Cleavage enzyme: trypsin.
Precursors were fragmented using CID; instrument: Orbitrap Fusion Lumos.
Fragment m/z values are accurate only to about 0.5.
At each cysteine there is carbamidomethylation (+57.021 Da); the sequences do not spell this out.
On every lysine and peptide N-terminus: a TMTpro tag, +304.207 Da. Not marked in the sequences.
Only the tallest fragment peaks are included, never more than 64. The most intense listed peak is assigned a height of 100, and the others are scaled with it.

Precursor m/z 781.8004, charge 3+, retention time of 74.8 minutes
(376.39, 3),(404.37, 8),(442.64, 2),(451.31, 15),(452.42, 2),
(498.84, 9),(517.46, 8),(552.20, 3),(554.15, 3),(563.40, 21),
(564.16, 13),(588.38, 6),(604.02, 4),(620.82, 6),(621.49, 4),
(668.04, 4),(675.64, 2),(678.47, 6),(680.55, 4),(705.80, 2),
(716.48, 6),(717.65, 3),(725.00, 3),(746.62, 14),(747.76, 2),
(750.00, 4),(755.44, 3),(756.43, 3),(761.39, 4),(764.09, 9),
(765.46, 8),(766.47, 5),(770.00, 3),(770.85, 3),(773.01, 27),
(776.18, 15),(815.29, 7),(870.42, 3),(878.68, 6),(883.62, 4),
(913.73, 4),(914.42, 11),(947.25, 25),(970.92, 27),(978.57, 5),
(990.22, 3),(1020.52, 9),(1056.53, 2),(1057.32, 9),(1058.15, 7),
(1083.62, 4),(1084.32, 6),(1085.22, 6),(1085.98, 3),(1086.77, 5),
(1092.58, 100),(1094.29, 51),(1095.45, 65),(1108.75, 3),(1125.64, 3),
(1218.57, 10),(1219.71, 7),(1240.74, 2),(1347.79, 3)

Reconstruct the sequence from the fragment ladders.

The precursor sits at m/z 781.8004 with charge 3+, so the neutral mass is 2342.379 Da.

The y-ion series, read from the C-terminus, with a start of 19.018 (water plus a proton):
y1 451.31: +432.29 = K(+304.21)
y2 883.62: +432.31 = K(+304.21)
y4 1125.64: +242.02 = a gap, perhaps E + L/I, or N + Q
y5 1240.74: +115.10 = D
End of the y ladder to MH+: 1102.65 = a gap (residues unknown)

b series, N-terminal end first, starting from the mass of a proton (1.007):
b1 404.37: +403.36 = V with the terminal +304.21
b2 517.46: +113.09 = L/I
b3 588.38: +70.92 = A
b4 716.48: +128.10 = Q
b? 1218.57: +502.09 = a gap (residues unknown)
b? 1347.79: +129.22 = E
Interval from the last b ion to the full peptide (MH+ less H2O): 977.59 = a gap (residues unknown)

The complement of y 1240.74 lies 387.17 from b 716.48: a gap (residues unknown)
The complement of y 883.62 lies 112.98 from b 1347.79: L/I

Result: VLAQ{387.17}DELKK, incomplete where a mass is shown. Mass does not tell L from I, so L stands for either.

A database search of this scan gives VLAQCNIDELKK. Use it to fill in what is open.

C(+57.02)NI accounts for the 387.17 gap (calc. 387.158).
Peptide mass: 2342.381 Da (calculated).

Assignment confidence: confident, 99%
Marked peaks:
y11^2+ 970.92
b11^2+ 947.25
y4^2+ 563.40
prec-H2O^3+ 776.18
y1 451.31
y10^2+ 914.42
b8 1218.57
y3^2+ 498.84
b1 404.37
b2 517.46
b8 isotope 1219.71
b3 588.38
b4 716.48
y9^2+ 878.68
y2 883.62
b9 1347.79
y4-NH3 1108.75
b4 isotope 717.65
y4 1125.64
y1 isotope 452.42
y5 1240.74